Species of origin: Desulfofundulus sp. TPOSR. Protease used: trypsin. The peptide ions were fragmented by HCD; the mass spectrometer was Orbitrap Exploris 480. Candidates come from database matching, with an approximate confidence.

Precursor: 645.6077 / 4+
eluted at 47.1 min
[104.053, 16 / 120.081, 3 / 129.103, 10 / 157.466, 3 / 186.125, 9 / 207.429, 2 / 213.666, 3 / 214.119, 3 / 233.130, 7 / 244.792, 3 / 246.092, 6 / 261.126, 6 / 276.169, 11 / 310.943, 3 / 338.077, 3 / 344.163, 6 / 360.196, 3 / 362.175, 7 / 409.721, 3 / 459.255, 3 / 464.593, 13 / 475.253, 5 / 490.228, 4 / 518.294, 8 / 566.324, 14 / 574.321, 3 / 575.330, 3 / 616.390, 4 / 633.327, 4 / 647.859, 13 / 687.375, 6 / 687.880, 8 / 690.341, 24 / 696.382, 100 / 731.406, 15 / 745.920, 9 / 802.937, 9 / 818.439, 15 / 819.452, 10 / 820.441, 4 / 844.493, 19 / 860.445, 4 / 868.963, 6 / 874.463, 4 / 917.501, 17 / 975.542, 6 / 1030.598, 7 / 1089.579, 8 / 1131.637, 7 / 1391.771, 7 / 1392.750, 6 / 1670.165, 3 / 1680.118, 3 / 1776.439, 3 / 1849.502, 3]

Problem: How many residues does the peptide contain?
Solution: It contains 22 residues.

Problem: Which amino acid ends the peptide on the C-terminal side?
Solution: Arginine (R).

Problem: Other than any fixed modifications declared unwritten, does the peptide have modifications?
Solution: Modifications to report: none.

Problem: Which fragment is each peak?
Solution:
m/z 276.169: y2
m/z 518.294: y4
m/z 633.327: y5
m/z 690.341: y6
m/z 818.439: y7
m/z 409.721: y7²⁺
m/z 917.501: y8
m/z 459.255: y8²⁺
m/z 1030.598: y9
m/z 1131.637: y10
m/z 566.324: y10²⁺
m/z 647.859: y11²⁺
m/z 1391.771: y12
m/z 696.382: y12²⁺
m/z 464.593: y12³⁺
m/z 745.920: y13²⁺
m/z 802.937: y14²⁺
m/z 616.390: b5
m/z 731.406: b6
m/z 844.493: b7
m/z 975.542: b8
m/z 1089.579: b9
m/z 687.375: y12-H2O²⁺
m/z 687.880: y12-NH3²⁺
m/z 186.125: int KG
m/z 214.119: int NV
m/z 233.130: int PY-CO
m/z 246.092: int MN
m/z 261.126: int PY
m/z 344.163: int PYT-H2O
m/z 360.196: int VPY
m/z 362.175: int PYT
m/z 475.253: int PYTI
m/z 490.228: int NFLD
m/z 574.321: int PYTIV
m/z 104.053: immonium M
m/z 120.081: immonium F

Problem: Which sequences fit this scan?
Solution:
  IKNFLDIMNVPYTIVKGDLETR: 99%